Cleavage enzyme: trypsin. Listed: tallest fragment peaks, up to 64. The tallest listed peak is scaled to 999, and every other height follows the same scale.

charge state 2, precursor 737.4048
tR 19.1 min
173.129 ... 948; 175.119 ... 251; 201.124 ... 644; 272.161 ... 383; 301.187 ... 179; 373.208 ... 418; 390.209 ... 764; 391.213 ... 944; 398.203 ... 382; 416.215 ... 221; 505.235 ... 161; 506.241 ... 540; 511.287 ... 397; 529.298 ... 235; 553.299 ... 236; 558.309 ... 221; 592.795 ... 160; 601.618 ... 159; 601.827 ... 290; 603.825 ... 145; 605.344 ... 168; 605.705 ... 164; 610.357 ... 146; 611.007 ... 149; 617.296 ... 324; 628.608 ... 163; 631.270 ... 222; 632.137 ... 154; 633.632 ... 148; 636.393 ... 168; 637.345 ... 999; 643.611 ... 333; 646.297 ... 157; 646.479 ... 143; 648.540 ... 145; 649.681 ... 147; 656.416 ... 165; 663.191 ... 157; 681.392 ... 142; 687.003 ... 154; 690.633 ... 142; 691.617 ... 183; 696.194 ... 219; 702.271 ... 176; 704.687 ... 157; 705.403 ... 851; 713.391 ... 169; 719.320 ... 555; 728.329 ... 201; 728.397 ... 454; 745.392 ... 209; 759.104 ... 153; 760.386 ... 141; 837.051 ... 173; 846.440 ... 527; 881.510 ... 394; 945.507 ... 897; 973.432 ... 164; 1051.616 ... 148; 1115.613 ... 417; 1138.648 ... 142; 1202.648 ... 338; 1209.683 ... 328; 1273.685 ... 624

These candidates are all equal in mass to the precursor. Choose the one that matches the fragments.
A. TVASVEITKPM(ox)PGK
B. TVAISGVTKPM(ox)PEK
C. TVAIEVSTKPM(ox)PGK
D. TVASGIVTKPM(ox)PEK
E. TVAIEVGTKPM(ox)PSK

D = TVASGIVTKPM(ox)PEK. Matches among the b and y ions: 9 for A, 12 for B, 7 for C, 15 for D and 6 for E.

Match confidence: 99%
Interpreted peaks: 373.21 is y3+; 617.30 is y5+; 745.39 is y6+; 846.44 is y7+; 945.51 is y8+; 1115.61 is y10+; 558.31 is y10++; 1202.65 is y11+; 601.83 is y11++; 1273.69 is y12+; 637.35 is y12++; 201.12 is b2+; 272.16 is b3+; 416.22 is b5+; 529.30 is b6+; 553.30 is y5-CH4SO+; 681.39 is y6-CH4SO+; 881.51 is y8-CH4SO+; 1051.62 is y10-CH4SO+; 1138.65 is y11-CH4SO+; 1209.68 is y12-CH4SO+; 605.34 is y12-CH4SO++; 398.20 is b5-H2O+; 511.29 is b6-H2O+; 610.36 is b7-H2O+; 173.13 is a2+; 705.40 is precursor-CH4SO++; 728.40 is precursor-H2O++